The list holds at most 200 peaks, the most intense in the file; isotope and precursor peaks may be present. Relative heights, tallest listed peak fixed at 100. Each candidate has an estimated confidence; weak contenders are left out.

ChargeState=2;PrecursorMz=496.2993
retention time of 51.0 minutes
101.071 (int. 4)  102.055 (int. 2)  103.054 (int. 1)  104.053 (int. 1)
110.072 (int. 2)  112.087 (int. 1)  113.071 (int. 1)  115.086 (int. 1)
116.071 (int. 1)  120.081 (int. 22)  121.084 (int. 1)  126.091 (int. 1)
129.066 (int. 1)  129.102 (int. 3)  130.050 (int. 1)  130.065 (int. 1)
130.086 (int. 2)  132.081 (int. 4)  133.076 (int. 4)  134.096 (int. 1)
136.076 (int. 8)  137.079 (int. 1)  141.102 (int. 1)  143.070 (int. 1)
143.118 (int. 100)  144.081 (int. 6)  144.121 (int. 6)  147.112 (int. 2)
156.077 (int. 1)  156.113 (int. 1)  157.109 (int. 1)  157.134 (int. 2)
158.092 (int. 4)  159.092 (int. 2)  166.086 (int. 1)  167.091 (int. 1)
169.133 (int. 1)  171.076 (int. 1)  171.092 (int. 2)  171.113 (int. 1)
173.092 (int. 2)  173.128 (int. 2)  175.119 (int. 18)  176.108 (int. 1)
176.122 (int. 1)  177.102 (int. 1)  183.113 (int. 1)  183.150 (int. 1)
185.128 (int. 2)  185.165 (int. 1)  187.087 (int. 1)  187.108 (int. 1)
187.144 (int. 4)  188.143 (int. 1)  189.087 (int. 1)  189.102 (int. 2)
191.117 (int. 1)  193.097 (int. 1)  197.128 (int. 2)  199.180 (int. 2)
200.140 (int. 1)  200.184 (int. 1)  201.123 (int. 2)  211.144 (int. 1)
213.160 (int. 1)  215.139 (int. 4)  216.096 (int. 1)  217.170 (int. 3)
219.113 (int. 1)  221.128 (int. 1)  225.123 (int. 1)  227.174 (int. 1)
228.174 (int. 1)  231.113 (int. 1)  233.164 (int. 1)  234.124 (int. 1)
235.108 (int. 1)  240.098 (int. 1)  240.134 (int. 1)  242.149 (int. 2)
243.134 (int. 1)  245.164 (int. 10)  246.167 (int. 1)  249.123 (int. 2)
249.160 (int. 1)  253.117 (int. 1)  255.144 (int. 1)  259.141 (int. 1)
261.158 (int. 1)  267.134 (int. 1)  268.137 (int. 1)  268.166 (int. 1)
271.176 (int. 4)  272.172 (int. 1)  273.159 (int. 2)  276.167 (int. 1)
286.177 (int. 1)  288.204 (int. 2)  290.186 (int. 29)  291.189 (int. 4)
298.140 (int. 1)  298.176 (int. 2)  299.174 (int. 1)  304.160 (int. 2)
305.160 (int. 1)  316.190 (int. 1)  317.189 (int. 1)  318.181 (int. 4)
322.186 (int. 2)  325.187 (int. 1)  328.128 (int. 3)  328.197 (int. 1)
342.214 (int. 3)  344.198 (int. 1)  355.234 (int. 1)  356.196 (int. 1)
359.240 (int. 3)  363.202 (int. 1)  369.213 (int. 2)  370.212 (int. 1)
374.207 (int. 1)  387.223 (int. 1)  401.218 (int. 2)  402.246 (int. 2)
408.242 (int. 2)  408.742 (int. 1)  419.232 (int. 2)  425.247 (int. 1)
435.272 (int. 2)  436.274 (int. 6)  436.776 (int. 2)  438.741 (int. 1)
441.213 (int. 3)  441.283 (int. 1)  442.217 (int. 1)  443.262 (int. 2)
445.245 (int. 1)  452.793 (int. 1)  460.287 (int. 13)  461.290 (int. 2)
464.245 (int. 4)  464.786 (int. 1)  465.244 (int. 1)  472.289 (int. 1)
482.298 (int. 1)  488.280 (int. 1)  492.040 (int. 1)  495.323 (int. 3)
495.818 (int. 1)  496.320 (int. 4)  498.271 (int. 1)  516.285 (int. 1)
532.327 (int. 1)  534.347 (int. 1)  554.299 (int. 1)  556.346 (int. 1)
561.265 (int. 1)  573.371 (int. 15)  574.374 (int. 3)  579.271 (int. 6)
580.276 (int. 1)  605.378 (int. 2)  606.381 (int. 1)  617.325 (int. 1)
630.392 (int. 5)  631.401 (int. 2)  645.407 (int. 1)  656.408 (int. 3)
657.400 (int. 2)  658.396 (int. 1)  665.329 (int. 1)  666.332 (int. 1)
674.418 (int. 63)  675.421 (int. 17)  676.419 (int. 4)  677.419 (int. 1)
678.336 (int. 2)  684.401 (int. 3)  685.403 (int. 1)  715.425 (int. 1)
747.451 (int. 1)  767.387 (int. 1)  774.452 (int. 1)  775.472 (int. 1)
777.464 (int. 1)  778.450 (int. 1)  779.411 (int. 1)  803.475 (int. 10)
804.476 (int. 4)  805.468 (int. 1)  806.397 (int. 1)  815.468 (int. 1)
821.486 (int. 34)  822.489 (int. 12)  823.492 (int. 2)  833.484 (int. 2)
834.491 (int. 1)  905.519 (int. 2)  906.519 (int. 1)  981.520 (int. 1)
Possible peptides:
  (cam)-LFTLTALR - 0.85
Intensity explained: 66%
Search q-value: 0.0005
Protein match: Glutamine--tRNA ligase (Qars1, Q8BML9)
Residues: 516-523
Order not shown by the fragments: none
Annotated peaks:
- R-NH3 immonium, 112.087
- F immonium, 120.081
- F immonium 13C, 121.084
- a1, 143.118
- a1 13C, 144.121
- y1-H2O, 157.109
- int(AL-CO), 157.134
- y1-NH3, 158.092
- b1, 171.113
- int(TA), 173.092
- y1, 175.119
- y1 13C, 176.122
- int(AL), 185.128
- int(TL-CO), 187.144
- int(TL-H2O), 197.128
- int(TL), 215.139
- int(FT-CO), 221.128
- int(FT-H2O), 231.113
- int(FT), 249.123
- int(LTA-H2O), 268.166
- y2-NH3, 271.176
- int(LTA), 286.177
- y2, 288.204
- a2, 290.186
- a2 13C, 291.189
- b2, 318.181
- y3-NH3, 342.214
- y3, 359.240
- int(TLTA), 387.223
- b3-H2O, 401.218
- y7-H2O++, 402.246
- b3, 419.232
- y4-NH3, 443.262
- y4, 460.287
- y4 13C, 461.290
- y5-NH3, 556.346
- y5, 573.371
- y5 13C, 574.374
- y6-H2O, 656.408
- y6, 674.418
- y6 13C, 675.421
- y6 13C2, 676.419
- y6 13C3, 677.419
- y7-H2O, 803.475
- y7-H2O 13C, 804.476
- y7, 821.486
- y7 13C, 822.489
- y7 13C2, 823.492

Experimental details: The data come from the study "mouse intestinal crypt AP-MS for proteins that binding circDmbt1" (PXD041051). Organism: Mus musculus. Conditions of this sample: material: intestinal crypt protein extract; treatment: circDmbt1 RNA probe pull-down; extract: biotin RNA probe pull-down eluate. Cleaved with trypsin. Precursors were fragmented using HCD; instrument: Q Exactive.